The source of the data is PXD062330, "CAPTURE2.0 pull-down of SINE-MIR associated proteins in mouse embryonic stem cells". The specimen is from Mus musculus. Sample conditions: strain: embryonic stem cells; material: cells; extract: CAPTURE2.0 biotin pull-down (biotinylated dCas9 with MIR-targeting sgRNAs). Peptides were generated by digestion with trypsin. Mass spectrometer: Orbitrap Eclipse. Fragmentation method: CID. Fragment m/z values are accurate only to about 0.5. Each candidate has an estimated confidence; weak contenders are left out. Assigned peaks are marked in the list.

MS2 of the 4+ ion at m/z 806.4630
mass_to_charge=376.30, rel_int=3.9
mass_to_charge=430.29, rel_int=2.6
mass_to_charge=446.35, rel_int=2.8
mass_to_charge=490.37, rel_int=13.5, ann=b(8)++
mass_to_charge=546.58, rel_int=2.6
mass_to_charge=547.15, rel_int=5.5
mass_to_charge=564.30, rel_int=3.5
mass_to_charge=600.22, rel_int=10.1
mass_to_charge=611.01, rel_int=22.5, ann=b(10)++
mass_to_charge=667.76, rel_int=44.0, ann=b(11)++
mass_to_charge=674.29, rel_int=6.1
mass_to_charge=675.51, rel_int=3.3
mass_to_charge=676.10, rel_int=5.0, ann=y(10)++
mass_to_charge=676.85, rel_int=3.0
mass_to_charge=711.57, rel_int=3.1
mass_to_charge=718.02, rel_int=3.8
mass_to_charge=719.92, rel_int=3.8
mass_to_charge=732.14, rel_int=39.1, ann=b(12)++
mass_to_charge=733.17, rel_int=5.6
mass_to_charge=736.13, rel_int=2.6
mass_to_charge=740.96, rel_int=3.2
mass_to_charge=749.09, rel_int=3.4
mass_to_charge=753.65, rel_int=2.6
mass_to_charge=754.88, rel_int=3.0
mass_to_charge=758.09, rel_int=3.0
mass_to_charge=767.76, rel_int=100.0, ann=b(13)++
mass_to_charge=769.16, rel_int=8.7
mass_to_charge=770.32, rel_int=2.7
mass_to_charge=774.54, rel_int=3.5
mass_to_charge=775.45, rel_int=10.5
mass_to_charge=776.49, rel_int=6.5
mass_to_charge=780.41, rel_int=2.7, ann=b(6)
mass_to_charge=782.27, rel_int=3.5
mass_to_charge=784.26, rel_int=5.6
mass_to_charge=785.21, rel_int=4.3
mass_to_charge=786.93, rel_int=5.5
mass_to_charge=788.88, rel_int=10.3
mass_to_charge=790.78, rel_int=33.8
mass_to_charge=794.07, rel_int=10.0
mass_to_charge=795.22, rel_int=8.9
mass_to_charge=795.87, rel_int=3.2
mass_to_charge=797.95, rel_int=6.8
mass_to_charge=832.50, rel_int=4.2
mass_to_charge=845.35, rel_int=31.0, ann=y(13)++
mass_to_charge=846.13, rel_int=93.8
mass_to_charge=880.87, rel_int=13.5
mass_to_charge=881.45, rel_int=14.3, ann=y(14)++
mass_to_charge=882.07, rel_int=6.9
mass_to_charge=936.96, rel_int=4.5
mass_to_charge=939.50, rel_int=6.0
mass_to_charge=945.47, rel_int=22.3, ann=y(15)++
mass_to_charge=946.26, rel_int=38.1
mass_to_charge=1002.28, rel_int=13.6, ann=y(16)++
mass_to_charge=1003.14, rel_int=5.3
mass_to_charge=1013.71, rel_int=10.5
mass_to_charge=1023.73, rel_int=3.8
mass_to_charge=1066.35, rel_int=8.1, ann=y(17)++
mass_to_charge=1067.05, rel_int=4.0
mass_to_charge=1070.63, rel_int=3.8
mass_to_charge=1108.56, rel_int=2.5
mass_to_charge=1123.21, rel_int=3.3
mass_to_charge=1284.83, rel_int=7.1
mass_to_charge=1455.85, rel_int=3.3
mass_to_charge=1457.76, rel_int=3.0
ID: (tmt)-HAAALSQALQLEAPELPVQVNPSK(tmt)PR
Conf.: fairly high
Also possible: n/a
Theoretical neutral mass: 3221.8290 Da
Bond coverage: 8 of 25
Taxon: Mus musculus
Order not shown by the fragments: H1-S6, Q7-A8, P14-L16, P17-R26